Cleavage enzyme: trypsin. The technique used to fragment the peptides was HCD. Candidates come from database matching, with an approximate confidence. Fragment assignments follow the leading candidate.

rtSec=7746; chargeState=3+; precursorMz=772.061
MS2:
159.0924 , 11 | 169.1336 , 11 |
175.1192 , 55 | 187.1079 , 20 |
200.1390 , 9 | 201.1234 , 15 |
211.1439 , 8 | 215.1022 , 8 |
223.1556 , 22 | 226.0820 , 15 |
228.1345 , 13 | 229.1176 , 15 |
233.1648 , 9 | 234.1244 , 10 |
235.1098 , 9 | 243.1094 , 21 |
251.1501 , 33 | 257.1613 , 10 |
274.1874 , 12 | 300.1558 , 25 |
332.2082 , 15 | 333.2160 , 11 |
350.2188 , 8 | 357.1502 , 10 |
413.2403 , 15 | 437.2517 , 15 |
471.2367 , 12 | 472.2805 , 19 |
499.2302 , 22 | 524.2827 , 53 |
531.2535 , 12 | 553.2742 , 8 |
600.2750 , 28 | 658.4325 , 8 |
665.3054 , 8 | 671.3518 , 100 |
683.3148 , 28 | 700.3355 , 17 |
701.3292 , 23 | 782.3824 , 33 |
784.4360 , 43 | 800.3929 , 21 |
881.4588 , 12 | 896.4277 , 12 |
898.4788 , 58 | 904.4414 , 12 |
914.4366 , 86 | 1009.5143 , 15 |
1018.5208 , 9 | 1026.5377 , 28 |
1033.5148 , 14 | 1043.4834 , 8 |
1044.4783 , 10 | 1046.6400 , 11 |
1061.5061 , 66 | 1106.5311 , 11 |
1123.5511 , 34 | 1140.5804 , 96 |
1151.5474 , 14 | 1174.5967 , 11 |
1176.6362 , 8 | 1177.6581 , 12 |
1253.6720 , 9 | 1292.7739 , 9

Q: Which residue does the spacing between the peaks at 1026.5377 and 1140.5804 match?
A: A gap of 114.0427 fits asparagine (N), residue mass 114.0429.

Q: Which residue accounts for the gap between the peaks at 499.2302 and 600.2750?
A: For a gap of 101.0448, the match is threonine (T), with residue mass 101.0477.

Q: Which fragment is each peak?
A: {"y1 +R": 175.12, "y2 +V": 274.19, "y3 +Y": 437.25, "y4 +S": 524.28, "y5 +F": 671.35, "y6 +L": 784.44, "y7 +N": 898.48, "y8 +Q": 1026.54, "y9 +N": 1140.58, "y10 +I": 1253.67, "b2 +DV": 215.10, "b4 +FH": 499.23, "b5 +T": 600.28, "b6 +T": 701.33, "b7 +V": 800.39, "b8 +N": 914.44, "b9 +F": 1061.51, "b9^2": 531.25, "b10 +I": 1174.60, "y2-NH3": 257.16, "y7-NH3": 881.46, "y8-NH3": 1009.51, "y9-NH3": 1123.55, "b6-H2O": 683.31, "b7-H2O": 782.38, "b8-H2O": 896.43, "b9-NH3": 1044.48, "b12-NH3^2": 700.34, "a2": 187.11, "a4": 471.24, "a9": 1033.51, "IN-CO internal": 200.14, "TV internal": 201.12, "IN internal": 228.13, "FS internal": 235.11, "NQ internal": 243.11, "NQN internal": 357.15}

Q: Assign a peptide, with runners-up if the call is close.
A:
1. DVFHTTVNFINQNLFSYVR [almost certain, 99%]

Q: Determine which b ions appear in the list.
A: b2, b4, b5, b6, b7, b8, b9 and b10.

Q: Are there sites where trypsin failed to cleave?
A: Count: 0.

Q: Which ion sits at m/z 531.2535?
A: Peak m/z 531.2535 -> b9^2: the first 9 residues (DVFHTTVNF), charge 2+.

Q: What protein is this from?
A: BH3-interacting domain death agonist (Bid, P70444), residues 169 to 187.